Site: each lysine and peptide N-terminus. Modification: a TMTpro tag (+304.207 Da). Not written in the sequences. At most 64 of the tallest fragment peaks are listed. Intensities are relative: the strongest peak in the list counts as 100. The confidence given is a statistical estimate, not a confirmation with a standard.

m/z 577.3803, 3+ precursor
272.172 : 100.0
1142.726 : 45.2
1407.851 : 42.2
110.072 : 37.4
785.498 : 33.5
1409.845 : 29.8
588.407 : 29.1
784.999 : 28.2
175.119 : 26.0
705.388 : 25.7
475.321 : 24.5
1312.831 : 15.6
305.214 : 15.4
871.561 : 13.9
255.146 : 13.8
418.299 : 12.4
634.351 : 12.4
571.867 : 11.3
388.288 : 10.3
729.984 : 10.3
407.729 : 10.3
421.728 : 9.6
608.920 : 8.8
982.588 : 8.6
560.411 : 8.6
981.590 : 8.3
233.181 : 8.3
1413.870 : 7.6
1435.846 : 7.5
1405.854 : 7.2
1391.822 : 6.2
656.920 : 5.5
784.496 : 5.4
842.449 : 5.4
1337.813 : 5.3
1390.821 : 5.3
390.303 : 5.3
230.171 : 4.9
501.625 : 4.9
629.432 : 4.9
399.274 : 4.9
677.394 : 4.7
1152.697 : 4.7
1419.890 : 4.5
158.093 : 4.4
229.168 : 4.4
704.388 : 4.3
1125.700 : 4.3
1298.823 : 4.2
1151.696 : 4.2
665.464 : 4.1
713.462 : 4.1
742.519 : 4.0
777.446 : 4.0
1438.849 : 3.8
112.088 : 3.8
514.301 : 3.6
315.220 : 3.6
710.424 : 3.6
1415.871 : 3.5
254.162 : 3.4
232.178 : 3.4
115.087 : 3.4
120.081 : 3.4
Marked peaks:
175.119 → y1
272.172 → y2
514.301 → y4
1142.726 → y7
571.867 → y7^2+
1312.831 → y9
656.920 → y9^2+
418.299 → b1
475.321 → b2
588.407 → b3
608.920 → b6^2+
665.464 → b7^2+
729.984 → b8^2+
158.093 → y1-NH3
254.162 → y2-H2O
255.146 → y2-NH3
1125.700 → y7-NH3
390.303 → a1
560.411 → a3
629.432 → int(PVK)
742.519 → int(IPVK)
871.561 → int(PVKLE)
112.088 → Imm-R-NH3
305.214 → tag ion
Likeliest peptide: LGIPVKLEPR [99%]
Modified residues: only the fixed ones
Error: +4.6 ppm
Bonds covered: 7 of 9
Species: Mus musculus
Neutral mass: 1729.119 Da

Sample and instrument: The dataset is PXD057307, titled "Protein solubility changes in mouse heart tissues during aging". The analysed material came from Mus musculus. The sample: material: heart tissue; fraction: 40. Enzyme used for proteolysis: trypsin. Fragmentation: HCD; instrument: Q Exactive HF.